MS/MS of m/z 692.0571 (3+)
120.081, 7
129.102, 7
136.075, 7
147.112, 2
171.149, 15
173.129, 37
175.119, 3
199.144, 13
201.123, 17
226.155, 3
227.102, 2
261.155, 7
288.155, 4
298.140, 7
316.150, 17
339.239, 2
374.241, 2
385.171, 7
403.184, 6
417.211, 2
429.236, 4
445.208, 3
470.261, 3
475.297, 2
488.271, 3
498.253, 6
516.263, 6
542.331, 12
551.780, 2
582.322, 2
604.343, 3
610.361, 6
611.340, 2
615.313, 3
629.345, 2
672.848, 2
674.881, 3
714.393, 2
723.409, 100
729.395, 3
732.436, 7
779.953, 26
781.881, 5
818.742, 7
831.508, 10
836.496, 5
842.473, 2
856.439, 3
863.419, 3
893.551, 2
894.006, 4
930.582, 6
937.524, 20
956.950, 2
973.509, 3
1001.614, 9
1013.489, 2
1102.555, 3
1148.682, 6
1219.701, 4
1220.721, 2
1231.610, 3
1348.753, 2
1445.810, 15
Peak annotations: y1 +R 175.12, y4 +TAK 475.30, y5 +E 604.34, y6 +K 732.44, y7 +V 831.51, y8 +V 930.58, y9 +A 1001.61, y10 +F 1148.68, y11 +A 1219.70, y11²⁺ 610.36, y12 +E 1348.75, y12²⁺ 674.88, y13 +P 1445.81, y13²⁺ 723.41, y14²⁺ +L 779.95, y15²⁺ +L 836.50, y16²⁺ +D 894.01, y17²⁺ +S 937.52, b2 +SL 201.12, b3 +S 288.16, b4 +D 403.18, b5 +L 516.26, b6 +L 629.35, y13-H2O²⁺ 714.39, b4-H2O 385.17, b5-H2O 498.25, b6-H2O 611.34, a2 173.13, a5 488.27, int(VV-CO) 171.15, int(VV) 199.14, int(PE) 227.10, int(PEA) 298.14, int(LSD) 316.15, int(LSDL) 429.24, int(PEAF) 445.21, int(PEAFAV) 615.31, imm. F 120.08
Rank 1: SLSDLLPEAFAVVKETAKR, confident
Chemical formula: C93H156N24O29 | Monoisotopic mass: 2073.1470 Da | Mass error: +1.2 ppm | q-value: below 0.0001 | Measured neutral mass: 2073.149 Da

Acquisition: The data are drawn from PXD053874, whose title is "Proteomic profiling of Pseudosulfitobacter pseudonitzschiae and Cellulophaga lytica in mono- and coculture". Organisms in this study: Cellulophaga lytica and Pseudosulfitobacter pseudonitzschiae. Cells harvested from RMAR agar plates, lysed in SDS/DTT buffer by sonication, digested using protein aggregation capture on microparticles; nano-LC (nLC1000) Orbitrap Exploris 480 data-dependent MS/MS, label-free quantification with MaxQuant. Recorded for this sample: material: cells from agar colonies; medium: RMAR agar (1.2% agar). Protease for the digest: trypsin. Data were collected with HCD fragmentation on Orbitrap Exploris 480.